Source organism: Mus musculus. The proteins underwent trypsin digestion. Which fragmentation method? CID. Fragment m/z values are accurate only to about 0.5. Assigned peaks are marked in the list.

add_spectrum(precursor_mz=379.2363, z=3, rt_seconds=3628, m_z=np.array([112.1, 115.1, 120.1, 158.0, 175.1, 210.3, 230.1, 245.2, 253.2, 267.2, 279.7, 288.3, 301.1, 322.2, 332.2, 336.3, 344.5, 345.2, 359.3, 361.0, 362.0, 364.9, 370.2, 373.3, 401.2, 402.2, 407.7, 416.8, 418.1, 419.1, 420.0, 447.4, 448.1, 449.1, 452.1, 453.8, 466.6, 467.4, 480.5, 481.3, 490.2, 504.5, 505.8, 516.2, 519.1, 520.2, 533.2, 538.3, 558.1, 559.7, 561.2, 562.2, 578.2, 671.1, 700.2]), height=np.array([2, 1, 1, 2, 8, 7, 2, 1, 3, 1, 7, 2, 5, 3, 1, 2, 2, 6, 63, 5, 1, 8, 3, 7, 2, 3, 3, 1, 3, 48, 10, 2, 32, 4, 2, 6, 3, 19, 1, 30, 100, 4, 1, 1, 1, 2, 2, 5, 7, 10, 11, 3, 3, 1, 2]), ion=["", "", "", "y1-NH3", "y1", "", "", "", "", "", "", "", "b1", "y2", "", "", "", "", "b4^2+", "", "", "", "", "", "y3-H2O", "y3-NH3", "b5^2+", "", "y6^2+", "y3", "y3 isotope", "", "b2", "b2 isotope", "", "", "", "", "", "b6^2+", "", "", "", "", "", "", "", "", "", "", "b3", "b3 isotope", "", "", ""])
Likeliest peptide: [+229.1629]-AFIRPFR (0.99)
Modifications: a TMT 6/10/11-plex tag on the N-terminus | Calculated monoisotopic mass: 1134.6865 Da | Explained intensity: 49% | Cleavages seen: 6 of 6 | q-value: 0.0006 | Precursor neutral mass: 1134.687 Da | Order not fixed by the main ion series: none